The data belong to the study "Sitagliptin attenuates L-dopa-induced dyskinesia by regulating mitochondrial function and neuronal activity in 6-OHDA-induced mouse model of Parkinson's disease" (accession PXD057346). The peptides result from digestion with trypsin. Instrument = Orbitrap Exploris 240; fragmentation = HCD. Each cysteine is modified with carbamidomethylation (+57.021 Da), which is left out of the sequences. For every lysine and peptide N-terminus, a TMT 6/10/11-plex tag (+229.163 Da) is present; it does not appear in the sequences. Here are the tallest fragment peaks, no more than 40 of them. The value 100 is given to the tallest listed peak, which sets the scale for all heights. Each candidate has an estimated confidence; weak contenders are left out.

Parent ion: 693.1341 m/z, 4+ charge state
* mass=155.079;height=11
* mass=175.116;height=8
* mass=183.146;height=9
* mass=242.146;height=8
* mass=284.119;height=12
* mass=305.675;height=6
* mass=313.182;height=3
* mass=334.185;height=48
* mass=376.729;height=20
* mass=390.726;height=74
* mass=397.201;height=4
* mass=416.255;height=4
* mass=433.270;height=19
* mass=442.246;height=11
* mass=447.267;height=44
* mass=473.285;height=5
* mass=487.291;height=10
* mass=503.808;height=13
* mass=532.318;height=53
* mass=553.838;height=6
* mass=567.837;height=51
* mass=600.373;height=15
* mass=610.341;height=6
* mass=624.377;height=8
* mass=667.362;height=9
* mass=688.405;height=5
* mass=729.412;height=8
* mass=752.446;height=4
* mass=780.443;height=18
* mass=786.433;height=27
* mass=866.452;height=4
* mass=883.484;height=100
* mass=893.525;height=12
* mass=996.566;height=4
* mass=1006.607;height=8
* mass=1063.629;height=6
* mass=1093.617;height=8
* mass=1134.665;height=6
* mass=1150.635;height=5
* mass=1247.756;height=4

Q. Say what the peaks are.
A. [(155.079, "int(GP)"), (175.116, "y_1"), (242.146, "int(LQ)"), (284.119, "int(PGE)"), (305.675, "b_4++"), (313.182, "int(ALQ)"), (334.185, "b_5++"), (390.726, "b_6++"), (397.201, "int(LPGE)"), (416.255, "y_3"), (442.246, "y_8++"), (447.267, "b_7++"), (473.285, "b_3"), (487.291, "y_4"), (503.808, "b_8++"), (532.318, "b_9++"), (567.837, "b_10++"), (600.373, "y_5"), (610.341, "b_4"), (624.377, "b_11++"), (667.362, "b_5"), (688.405, "b_12++"), (729.412, "y_6"), (752.446, "a_6"), (780.443, "b_6"), (786.433, "y_7"), (866.452, "y_8-NH3"), (883.484, "y_8"), (893.525, "b_7"), (996.566, "y_9"), (1006.607, "b_8"), (1063.629, "b_9"), (1093.617, "y_10"), (1134.665, "b_10"), (1150.635, "y_11"), (1247.756, "b_11")]

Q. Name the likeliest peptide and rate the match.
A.
* AATHGLILGALQEDGPLPGELAQLR	almost certain, 99%

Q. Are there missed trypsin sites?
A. Missed cleavages: none.